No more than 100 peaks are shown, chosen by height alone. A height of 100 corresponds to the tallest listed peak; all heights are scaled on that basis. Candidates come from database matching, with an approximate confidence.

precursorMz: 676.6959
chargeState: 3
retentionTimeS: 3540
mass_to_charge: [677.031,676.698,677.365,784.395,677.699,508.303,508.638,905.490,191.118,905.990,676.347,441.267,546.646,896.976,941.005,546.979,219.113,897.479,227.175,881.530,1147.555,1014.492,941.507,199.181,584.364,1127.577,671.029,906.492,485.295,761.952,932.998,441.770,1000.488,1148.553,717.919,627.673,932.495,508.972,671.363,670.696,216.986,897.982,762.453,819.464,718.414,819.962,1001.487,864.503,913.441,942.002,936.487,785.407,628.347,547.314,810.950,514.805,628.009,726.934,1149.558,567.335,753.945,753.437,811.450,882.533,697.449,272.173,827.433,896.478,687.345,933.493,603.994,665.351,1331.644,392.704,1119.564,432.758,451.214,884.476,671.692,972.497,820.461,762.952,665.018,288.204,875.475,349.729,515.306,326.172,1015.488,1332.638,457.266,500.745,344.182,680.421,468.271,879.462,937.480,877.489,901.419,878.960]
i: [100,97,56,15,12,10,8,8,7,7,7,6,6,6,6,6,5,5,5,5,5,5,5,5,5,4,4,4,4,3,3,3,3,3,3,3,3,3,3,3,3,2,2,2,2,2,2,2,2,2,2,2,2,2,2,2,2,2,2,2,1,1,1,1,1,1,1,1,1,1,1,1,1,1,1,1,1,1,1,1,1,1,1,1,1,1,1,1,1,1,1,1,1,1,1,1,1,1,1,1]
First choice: FAGDDAPRAVFPSIVGRPR
Confidence in the match: confident
Modifications: none
Elemental formula: C91H142N28O25
Theoretical neutral mass: 2027.0701 Da
Precursor error: -2.1 ppm
Matched intensity: 81%
Bond coverage: 11 of 18
Precursor neutral mass: 2027.066 Da
What each peak is:
677.031 parent³⁺ iso1
676.698 parent³⁺
677.365 parent³⁺ iso2
677.699 parent³⁺ iso3
905.490 y(17)²⁺
191.118 a(2)
905.990 y(17)²⁺ iso1
441.267 y(8)²⁺
896.976 y(17)-NH3²⁺
941.005 y(18)²⁺
219.113 b(2)
897.479 y(17)-NH3²⁺ iso1
881.530 y(8)
1147.555 b(11)
941.507 y(18)²⁺ iso1
584.364 y(5)
671.029 parent-NH3³⁺
906.492 y(17)²⁺ iso2
485.295 y(4)
761.952 y(14)²⁺
932.998 y(18)-NH3²⁺ iso1
441.770 y(8)²⁺ iso1
1000.488 b(10)
1148.553 b(11) iso1
717.919 y(13)-NH3²⁺
627.673 y(18)³⁺
932.495 y(18)-NH3²⁺
671.363 parent-NH3³⁺ iso1
670.696 parent-H2O³⁺
897.982 y(17)-NH3²⁺ iso2
762.453 y(14)²⁺ iso1
819.464 y(15)²⁺
819.962 y(15)²⁺ iso1
1001.487 b(10) iso1
864.503 y(8)-NH3
942.002 y(18)²⁺ iso2
628.347 y(18)³⁺ iso2
810.950 y(15)-NH3²⁺
514.805 y(9)²⁺
628.009 y(18)³⁺ iso1
1149.558 b(11) iso2
567.335 y(5)-NH3
753.945 y(14)-NH3²⁺ iso1
753.437 y(14)-NH3²⁺
811.450 y(15)-NH3²⁺ iso1
882.533 y(8) iso1
697.449 y(6)
272.173 y(2)
896.478 y(17)-H2O²⁺
933.493 y(18)-NH3²⁺ iso2
603.994 y(17)³⁺
1331.644 b(13)
1119.564 a(11)
432.758 y(8)-NH3²⁺
451.214 b(9)²⁺
671.692 parent-NH3³⁺ iso2
972.497 a(10)
820.461 y(15)²⁺ iso2
762.952 y(14)²⁺ iso2
515.306 y(9)²⁺ iso1
1332.638 b(13) iso1
500.745 b(10)²⁺
680.421 y(6)-NH3
468.271 y(4)-NH3
879.462 b(17)²⁺ iso1
901.419 b(9)
878.960 b(17)²⁺

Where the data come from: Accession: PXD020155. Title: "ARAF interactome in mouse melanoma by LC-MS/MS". Organism of origin: Mus musculus. Sample details: strain: NRAS-mutated mouse melanoma cells; material: cultured melanoma cells; medium: HAM F-12 with 10% fetal bovine serum; extract: anti-ARAF immunoprecipitation, on-bead tryptic digest. The proteins had been digested by trypsin. Note that the data were acquired on Q Exactive HF-X with HCD fragmentation.